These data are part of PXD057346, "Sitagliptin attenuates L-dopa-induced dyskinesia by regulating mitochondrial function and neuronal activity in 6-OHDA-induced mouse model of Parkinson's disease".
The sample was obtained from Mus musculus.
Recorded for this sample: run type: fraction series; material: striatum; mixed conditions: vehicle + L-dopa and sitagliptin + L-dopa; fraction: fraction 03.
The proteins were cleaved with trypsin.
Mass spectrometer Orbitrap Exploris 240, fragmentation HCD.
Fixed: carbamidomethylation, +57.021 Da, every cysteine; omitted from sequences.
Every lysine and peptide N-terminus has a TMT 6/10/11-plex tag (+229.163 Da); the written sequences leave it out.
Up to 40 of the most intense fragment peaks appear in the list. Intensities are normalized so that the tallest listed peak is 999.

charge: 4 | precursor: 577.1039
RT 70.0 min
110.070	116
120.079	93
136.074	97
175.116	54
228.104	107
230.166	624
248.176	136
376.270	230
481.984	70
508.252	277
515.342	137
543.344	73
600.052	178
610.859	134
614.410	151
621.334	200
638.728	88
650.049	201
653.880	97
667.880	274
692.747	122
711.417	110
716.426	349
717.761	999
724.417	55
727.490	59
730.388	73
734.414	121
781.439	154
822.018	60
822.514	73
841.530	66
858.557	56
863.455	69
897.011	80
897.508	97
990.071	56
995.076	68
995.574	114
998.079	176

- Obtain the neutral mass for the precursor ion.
  That works out to 2304.386 Da: (m/z − 1.00728) × 4.

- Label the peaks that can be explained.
  m/z 376.270: y1 +K
m/z 858.557: y5
m/z 543.344: y7(2+) +NI
m/z 600.052: y11(3+)
m/z 508.252: b2 +YD
m/z 621.334: b3 +L
m/z 734.414: b4 +L
m/z 863.455: b5 +E
m/z 610.859: b6(2+) +K
m/z 667.880: b7(2+) +N
m/z 724.417: b8(2+) +I
m/z 781.439: b9(2+) +N
m/z 515.342: y2-NH3
m/z 614.410: y3-NH3
m/z 727.490: y4-NH3
m/z 841.530: y5-NH3
m/z 136.074: imm(Y)
m/z 230.166: whole tag

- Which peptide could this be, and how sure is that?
  1) YDLLEKNINIVRK - almost certain

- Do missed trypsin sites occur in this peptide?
  2 (after K6 and R12).

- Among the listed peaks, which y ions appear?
  y1, y5, y7 and y11.

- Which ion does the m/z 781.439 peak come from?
  The signal at m/z 781.439 is annotated b9(2+): the first 9 residues (YDLLEKNIN), charge 2+.

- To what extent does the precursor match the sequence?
  The calculated m/z is 577.1107, so the error is -11.8 ppm.